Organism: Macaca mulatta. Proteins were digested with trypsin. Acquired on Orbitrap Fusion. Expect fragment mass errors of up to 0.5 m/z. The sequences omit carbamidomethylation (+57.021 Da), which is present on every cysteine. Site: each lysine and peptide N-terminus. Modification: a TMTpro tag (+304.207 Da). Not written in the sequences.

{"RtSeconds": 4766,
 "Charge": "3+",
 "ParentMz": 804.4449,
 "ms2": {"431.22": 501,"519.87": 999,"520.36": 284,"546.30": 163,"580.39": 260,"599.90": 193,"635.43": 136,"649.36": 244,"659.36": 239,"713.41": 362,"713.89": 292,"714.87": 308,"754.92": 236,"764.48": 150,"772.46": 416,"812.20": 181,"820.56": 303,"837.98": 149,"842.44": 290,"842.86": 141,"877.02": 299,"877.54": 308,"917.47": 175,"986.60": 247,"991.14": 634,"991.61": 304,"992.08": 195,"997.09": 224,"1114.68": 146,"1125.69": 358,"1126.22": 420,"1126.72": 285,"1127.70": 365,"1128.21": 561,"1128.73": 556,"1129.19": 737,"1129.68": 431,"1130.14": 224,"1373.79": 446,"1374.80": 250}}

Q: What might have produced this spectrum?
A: DKADCVQTLLLDQQR
Assignment confidence: 0.99

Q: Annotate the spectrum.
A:
519.87: b(4) 2+
991.14: b(12) 2+
431.22: y(3)
1373.79: y(11)
772.46: y(6)
713.41: b(7) 2+
820.56: b(9) 2+
877.02: b(10) 2+
1374.80: y(11) isotope
986.60: y(8)
649.36: b(6) 2+
659.36: y(5)
754.92: b(8)-H2O 2+
599.90: b(5) 2+
546.30: y(4)
1114.68: y(9)

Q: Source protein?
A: Serotransferrin (TF, F7DHR8), residues 611 to 625; the same sequence is also encoded elsewhere (other genes: 1).

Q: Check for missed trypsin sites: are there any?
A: Cleavage did not occur after K2; the total is 1.

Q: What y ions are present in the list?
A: y3, y4, y5, y6, y8, y9 and y11.